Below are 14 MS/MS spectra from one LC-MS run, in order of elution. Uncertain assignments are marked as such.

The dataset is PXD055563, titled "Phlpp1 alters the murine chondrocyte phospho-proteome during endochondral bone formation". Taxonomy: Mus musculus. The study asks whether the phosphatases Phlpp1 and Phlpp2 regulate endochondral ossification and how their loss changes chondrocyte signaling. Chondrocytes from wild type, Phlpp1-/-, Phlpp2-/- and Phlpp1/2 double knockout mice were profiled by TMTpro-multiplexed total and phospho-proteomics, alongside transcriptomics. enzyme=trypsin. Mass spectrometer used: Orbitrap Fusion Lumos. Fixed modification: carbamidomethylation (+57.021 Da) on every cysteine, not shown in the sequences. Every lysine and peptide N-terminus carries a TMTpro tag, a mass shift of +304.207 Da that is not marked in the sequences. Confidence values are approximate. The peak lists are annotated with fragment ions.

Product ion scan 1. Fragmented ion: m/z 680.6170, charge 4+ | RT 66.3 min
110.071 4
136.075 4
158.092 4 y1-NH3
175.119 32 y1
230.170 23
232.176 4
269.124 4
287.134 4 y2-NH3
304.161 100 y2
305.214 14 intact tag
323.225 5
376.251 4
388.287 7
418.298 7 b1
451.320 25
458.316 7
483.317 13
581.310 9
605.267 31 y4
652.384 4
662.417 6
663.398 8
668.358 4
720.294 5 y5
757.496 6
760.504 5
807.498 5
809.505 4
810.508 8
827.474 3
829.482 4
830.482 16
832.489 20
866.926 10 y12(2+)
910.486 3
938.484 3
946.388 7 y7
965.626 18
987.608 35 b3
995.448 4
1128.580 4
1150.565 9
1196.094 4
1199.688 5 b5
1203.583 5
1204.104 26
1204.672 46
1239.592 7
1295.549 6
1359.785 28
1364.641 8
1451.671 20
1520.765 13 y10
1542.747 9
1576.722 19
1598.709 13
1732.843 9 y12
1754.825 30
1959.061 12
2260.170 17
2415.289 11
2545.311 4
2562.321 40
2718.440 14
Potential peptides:
#1 IKDPDAAKPEDWDER, carrying a sodium ion in place of a proton (+21.982 Da) at an undetermined site | strong, 90%
Taxon: Mus musculus

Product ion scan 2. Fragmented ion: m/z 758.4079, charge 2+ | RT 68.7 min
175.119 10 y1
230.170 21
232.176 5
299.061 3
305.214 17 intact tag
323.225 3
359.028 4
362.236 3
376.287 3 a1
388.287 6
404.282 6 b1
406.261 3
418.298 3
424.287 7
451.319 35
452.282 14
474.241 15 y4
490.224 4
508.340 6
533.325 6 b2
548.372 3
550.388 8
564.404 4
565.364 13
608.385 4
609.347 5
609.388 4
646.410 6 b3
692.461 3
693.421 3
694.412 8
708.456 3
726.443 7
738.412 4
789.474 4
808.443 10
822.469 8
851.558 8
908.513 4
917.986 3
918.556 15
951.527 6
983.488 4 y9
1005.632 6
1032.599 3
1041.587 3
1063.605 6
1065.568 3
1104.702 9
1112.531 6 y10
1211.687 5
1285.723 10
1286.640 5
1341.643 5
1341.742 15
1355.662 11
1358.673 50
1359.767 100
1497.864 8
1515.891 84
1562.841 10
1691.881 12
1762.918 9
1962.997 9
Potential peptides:
#1 VEIIAN[Ammonia-loss]DQGNR | very weak, 35%

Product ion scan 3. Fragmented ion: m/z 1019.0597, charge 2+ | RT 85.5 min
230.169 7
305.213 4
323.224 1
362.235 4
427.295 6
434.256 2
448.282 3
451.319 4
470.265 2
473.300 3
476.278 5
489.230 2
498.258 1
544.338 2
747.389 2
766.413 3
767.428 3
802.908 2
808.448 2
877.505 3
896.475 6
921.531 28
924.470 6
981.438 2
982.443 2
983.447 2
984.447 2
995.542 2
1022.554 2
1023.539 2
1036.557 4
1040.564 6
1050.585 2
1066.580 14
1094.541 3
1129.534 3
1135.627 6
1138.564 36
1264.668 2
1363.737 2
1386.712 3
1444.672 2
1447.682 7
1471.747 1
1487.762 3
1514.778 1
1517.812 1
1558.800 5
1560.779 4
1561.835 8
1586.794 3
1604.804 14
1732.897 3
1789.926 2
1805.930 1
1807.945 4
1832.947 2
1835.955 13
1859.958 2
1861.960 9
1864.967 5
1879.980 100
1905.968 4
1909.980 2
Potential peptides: no peptide assigned

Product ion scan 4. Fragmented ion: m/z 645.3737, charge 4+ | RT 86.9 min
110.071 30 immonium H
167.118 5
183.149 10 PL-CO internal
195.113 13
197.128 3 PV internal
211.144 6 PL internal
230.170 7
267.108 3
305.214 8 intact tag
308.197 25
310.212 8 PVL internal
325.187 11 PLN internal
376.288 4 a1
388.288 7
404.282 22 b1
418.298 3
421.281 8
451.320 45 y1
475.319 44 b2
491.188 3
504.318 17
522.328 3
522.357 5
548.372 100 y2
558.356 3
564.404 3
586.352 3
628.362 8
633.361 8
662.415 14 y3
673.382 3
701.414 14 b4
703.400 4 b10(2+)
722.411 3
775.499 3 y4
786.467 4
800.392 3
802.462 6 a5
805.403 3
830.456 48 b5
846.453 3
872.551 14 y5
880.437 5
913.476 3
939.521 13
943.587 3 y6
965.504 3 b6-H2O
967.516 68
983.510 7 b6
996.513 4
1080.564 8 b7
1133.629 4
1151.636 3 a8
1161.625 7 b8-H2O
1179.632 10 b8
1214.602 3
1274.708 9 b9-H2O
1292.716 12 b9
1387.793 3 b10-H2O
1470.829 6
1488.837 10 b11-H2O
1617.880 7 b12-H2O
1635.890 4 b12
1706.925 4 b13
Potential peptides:
#1 VAPEEH[Oxidation]PVLLTEAPLNPK | weak, 40%
#2 VAPEEHP[Oxidation]VLLTEAPLNPK | very weak, 35%

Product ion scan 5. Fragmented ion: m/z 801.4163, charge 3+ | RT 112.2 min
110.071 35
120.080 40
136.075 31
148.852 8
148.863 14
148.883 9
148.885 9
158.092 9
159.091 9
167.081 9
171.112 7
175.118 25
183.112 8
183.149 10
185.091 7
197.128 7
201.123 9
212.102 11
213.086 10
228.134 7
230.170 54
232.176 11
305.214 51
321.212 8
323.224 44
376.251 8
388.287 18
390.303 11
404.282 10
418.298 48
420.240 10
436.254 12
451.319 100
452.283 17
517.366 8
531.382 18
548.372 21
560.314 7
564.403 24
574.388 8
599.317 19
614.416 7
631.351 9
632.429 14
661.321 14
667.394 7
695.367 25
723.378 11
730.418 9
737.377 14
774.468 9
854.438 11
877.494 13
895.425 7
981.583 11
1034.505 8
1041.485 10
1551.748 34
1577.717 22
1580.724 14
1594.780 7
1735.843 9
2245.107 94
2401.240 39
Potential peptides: none found

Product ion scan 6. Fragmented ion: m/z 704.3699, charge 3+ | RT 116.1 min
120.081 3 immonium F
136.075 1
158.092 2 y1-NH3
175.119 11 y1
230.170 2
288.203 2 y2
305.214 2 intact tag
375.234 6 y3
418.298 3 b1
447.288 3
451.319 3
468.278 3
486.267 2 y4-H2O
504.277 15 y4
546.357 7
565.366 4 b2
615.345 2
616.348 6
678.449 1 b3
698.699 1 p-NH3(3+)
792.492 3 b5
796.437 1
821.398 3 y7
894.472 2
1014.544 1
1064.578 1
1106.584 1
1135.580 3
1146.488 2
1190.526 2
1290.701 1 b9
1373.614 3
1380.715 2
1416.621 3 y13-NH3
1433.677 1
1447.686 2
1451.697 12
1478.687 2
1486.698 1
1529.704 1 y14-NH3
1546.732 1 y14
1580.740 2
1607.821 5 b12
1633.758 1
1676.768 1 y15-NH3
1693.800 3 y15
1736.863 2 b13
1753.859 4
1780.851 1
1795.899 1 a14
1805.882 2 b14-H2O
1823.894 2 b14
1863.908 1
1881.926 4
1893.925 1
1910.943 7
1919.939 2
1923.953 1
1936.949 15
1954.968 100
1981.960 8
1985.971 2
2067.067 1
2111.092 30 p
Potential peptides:
#1 LFIGGLSFETTDESLR plus a sodium ion in place of a proton (+21.982 Da), site not determined | strong, 90%
Taxon: Mus musculus

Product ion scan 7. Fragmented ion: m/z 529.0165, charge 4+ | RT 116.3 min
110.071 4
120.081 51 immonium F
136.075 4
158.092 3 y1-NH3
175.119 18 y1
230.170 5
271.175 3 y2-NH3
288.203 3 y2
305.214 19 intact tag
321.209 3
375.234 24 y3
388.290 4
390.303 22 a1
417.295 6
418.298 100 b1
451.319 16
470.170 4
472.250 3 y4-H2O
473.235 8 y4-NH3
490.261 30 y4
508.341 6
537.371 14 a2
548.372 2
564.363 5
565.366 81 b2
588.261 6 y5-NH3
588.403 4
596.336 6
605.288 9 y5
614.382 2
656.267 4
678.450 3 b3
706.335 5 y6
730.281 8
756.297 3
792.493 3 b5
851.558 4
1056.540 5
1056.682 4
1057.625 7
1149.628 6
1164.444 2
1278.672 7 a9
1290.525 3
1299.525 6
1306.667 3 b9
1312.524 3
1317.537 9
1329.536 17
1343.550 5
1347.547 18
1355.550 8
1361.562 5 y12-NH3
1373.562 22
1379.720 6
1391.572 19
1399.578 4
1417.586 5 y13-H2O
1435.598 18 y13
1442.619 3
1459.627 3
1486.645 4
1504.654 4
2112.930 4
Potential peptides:
#1 LFIGGLSFETTDDSLR + a calcium ion in place of two protons (+37.947 Da) (site open) | strong, 90%

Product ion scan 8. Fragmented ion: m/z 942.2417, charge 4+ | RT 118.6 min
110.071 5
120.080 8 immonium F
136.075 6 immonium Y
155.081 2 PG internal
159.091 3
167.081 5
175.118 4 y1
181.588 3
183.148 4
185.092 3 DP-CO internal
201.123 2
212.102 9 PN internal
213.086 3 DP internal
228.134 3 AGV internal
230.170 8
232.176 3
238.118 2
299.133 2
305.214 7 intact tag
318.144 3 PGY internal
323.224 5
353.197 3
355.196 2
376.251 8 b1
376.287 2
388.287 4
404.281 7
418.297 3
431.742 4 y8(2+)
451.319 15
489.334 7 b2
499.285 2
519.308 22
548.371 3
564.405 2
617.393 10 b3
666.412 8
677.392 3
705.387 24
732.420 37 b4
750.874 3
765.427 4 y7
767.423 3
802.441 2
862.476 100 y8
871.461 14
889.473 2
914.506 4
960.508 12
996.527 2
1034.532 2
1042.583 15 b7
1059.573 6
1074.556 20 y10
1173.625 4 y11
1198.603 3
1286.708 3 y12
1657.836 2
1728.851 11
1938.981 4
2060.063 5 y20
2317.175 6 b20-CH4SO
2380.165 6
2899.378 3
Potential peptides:
#1 ALQDPNVAAFM[Oxidation]VEPIQGEAGVIVPDPGYLTGVR with a sodium ion in place of a proton (+21.982 Da) (unlocalised) | very weak, 35%

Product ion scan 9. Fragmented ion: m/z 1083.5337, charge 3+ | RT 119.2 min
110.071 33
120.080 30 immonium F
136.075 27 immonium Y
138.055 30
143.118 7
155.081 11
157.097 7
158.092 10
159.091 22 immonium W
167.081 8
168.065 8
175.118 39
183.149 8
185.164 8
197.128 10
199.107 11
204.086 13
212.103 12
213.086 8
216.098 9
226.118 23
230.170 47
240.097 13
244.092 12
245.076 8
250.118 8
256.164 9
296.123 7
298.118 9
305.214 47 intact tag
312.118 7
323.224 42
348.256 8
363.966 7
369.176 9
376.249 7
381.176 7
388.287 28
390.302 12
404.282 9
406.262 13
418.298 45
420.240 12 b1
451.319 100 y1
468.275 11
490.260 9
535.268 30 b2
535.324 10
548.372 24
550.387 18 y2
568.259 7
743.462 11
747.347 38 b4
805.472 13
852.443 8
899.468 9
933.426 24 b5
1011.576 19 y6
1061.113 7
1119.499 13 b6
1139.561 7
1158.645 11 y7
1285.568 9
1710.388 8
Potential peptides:
#1 DDPDWWQGETN[Deamidated]GLTGLFPSNYVK | strong, 85%
Mass error: -5.1 ppm; Backbone bonds with an ion: 9 of 22; Residues the ladder does not order: P3-D4, Q7-L16, P18-Y21

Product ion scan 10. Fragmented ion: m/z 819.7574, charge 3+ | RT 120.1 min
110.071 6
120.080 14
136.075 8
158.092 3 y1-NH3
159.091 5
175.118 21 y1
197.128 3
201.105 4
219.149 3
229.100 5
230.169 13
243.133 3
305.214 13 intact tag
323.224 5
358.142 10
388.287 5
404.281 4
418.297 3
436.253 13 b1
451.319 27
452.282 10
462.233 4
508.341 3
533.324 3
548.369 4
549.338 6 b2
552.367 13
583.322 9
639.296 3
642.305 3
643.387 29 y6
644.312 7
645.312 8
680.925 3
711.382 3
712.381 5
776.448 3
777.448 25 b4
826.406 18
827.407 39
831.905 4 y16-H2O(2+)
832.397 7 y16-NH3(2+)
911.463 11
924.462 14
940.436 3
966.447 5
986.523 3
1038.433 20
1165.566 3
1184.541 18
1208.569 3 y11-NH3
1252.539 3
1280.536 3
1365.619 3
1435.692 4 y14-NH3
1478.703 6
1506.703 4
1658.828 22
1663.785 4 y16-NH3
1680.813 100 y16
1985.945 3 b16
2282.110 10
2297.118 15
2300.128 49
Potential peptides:
#1 MLLDPMGGIVMTNDGNAILR + a sodium ion in place of a proton (+21.982 Da) (site open) | weak, 40%

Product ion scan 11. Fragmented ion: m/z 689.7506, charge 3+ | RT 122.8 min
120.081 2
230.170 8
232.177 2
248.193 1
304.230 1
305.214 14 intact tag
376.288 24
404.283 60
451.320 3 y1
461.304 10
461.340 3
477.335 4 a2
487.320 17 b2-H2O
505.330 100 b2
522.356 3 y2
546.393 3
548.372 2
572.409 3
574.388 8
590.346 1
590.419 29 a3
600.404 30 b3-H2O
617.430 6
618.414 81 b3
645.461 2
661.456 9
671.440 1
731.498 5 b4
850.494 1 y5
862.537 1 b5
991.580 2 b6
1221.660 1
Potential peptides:
#1 TVLIMELIN[Deamidated]NVAK | weak, 50%
#2 TVLIMELINN[Deamidated]VAK | weak, 45%
Taxon: Mus musculus

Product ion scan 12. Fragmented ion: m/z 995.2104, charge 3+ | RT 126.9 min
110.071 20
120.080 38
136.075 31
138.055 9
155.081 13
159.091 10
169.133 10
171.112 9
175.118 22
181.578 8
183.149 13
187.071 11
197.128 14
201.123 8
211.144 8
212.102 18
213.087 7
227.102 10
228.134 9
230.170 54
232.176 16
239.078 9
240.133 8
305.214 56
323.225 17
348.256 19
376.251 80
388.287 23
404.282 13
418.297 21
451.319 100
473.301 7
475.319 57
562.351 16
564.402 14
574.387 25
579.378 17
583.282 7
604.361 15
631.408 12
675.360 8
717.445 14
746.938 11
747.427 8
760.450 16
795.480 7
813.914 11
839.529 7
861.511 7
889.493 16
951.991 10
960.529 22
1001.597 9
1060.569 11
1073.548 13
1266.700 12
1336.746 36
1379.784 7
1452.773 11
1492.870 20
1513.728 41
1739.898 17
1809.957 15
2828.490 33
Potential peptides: no confident match

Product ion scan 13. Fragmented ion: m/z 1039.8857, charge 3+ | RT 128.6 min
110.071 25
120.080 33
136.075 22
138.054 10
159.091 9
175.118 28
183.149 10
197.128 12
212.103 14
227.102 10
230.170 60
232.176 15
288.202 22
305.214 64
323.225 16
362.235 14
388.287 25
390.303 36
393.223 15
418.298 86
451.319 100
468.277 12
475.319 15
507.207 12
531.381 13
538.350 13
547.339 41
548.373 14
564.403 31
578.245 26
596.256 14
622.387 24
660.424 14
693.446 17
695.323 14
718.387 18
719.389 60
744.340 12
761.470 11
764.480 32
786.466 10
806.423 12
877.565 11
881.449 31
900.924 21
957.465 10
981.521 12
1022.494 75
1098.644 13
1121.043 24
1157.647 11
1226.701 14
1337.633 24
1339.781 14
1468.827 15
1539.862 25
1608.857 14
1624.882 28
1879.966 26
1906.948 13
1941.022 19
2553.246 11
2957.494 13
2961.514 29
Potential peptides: no reliable match

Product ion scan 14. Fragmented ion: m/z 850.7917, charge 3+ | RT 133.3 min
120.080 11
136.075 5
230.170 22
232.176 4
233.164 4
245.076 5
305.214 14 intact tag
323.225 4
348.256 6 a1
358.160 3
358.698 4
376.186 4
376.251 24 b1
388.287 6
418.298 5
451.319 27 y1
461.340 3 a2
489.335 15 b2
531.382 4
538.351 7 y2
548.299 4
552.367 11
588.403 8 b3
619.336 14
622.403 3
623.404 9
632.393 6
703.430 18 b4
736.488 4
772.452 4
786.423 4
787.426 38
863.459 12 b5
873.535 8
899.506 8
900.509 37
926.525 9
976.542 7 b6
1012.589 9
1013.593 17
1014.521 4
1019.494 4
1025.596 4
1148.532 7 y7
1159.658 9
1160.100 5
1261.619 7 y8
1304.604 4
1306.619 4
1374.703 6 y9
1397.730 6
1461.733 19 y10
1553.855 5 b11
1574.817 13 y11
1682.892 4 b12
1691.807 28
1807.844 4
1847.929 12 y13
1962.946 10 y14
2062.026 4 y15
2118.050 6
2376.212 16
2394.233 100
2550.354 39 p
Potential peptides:
#1 AIVDCIISIIEENSESK plus a sodium ion in place of a proton (+21.982 Da), site not determined | strong, 90%
Taxon: Mus musculus